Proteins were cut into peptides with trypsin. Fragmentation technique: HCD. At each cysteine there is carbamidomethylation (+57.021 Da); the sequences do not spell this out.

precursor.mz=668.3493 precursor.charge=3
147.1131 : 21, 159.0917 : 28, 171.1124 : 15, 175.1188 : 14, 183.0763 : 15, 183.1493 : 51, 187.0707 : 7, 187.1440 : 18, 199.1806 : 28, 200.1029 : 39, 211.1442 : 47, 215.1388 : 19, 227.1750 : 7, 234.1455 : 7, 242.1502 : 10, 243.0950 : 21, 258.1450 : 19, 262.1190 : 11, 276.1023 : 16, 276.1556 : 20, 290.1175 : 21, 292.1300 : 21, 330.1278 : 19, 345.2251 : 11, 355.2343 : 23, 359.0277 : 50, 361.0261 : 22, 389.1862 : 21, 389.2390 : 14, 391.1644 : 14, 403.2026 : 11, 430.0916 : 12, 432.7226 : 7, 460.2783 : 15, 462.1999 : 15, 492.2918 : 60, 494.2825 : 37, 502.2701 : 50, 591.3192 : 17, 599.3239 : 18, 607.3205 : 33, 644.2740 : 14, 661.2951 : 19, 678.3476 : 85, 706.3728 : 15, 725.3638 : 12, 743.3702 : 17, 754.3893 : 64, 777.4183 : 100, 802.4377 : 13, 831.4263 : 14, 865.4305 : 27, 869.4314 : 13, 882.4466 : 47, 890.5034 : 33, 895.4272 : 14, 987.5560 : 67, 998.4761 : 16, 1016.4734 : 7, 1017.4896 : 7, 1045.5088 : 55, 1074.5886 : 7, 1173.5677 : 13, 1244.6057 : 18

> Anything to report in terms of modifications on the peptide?
Yes, the peptide has oxidation on M4.

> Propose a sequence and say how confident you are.
  LLQM(ox)PGSWSPLVSMAIEK - 0.99

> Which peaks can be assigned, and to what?
147.1131 is y1 +K, 276.1556 is y2 +E, 389.2390 is y3 +I, 460.2783 is y4 +A, 591.3192 is y5 +M, 678.3476 is y6 +S, 777.4183 is y7 +V, 890.5034 is y8 +L, 987.5560 is y9 +P, 494.2825 is y9++, 1074.5886 is y10 +S, 227.1750 is b2 +LL, 355.2343 is b3 +Q, 502.2701 is b4 +M(ox), 599.3239 is b5 +P, 743.3702 is b7 +GS, 258.1450 is y2-H2O, 725.3638 is b7-H2O, 998.4761 is b9-H2O, 199.1806 is a2, 183.1493 is internal PL-CO, 211.1442 is internal PL, 242.1502 is internal LQ, 276.1023 is internal QM(ox), 290.1175 is internal SMA, 389.1862 is internal LQM(ox), 403.2026 is internal SMAI, 159.0917 is imm W